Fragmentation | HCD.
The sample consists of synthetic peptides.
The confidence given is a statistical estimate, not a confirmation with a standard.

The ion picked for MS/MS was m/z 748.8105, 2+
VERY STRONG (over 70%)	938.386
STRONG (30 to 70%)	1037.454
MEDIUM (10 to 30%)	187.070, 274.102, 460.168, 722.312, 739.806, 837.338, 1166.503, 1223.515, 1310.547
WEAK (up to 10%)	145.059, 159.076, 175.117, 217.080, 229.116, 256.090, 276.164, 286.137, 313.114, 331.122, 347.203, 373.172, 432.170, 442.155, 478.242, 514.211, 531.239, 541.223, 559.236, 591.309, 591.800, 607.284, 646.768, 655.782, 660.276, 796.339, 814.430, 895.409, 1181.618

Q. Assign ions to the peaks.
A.
- 175.117: y1
- 276.164: y2
- 347.203: y3
- 478.242: y4
- 607.284: y5
- 722.312: y6
- 837.338: y7
- 938.386: y8
- 1037.454: y9
- 1166.503: y10
- 1223.515: y11
- 1310.547: y12
- 655.782: y12++
- 187.070: b2
- 274.102: b3
- 331.122: b4
- 460.168: b5
- 559.236: b6
- 660.276: b7
- 646.768: y12-H2O++
- 256.090: b3-H2O
- 313.114: b4-H2O
- 442.155: b5-H2O
- 541.223: b6-H2O
- 159.076: a2
- 432.170: a5
- 531.239: a6
- 739.806: precursor-H2O++
- 145.059: internal-SG
- 217.080: internal-ES
- 229.116: internal-EV
- 286.137: internal-GEV
- 373.172: internal-SGEV

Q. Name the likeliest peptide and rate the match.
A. GESGEVTDDEMATR [very strong]

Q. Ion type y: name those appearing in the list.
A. y1, y2, y3, y4, y5, y6, y7, y8, y9, y10, y11 and y12.

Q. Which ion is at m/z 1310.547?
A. What appears at m/z 1310.547 is y12, namely the last 12 residues (SGEVTDDEMATR), charge 1+.